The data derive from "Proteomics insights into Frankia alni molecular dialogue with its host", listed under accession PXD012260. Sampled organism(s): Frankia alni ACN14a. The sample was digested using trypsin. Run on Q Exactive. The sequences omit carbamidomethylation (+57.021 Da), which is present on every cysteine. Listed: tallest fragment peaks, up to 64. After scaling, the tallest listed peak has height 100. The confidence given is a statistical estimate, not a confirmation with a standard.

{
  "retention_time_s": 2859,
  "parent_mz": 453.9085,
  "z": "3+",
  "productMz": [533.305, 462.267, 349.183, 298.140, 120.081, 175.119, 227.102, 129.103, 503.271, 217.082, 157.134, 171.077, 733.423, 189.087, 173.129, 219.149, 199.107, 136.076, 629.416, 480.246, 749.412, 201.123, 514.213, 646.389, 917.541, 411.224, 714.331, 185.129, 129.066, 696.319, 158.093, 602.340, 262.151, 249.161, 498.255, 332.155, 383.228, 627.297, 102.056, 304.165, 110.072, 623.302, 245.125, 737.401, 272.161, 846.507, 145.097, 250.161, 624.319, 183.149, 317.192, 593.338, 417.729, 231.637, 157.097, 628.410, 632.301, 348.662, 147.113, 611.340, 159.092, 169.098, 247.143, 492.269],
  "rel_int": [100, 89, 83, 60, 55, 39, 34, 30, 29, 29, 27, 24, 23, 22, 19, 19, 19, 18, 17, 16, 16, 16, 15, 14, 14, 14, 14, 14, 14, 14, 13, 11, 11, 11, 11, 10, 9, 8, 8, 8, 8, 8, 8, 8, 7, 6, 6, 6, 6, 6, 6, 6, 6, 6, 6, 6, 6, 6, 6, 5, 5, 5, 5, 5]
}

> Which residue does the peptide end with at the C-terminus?
Arginine [R].

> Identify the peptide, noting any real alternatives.
TDPEALSLAISSR
Match confidence: firm, 99%

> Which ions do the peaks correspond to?
y1 (175.119), y2 (262.151), y3 (349.183), y4 (462.267), y4++ (231.637), y5 (533.305), y6 (646.389), y7 (733.423), y8 (846.507), y9 (917.541), b2 (217.082), b5 (514.213), b6 (627.297), b7 (714.331), y1-NH3 (158.093), y2-NH3 (245.125), y3-NH3 (332.155), b7-H2O (696.319), a2 (189.087), internal AL-CO (157.134), internal LS-CO (173.129), internal AL (185.129), internal PE-CO (199.107), internal LS (201.123), internal PE (227.102), internal ALS (272.161), internal PEA (298.140), internal PEAL (411.224), internal PEALS (498.255), internal PEALSL (611.340), immonium E (102.056)

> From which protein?
Activator of Hsp90 ATPase homologue 1/2-like C-terminal domain-containing protein (FRAAL3029, Q0RLD2), residues 3 to 15.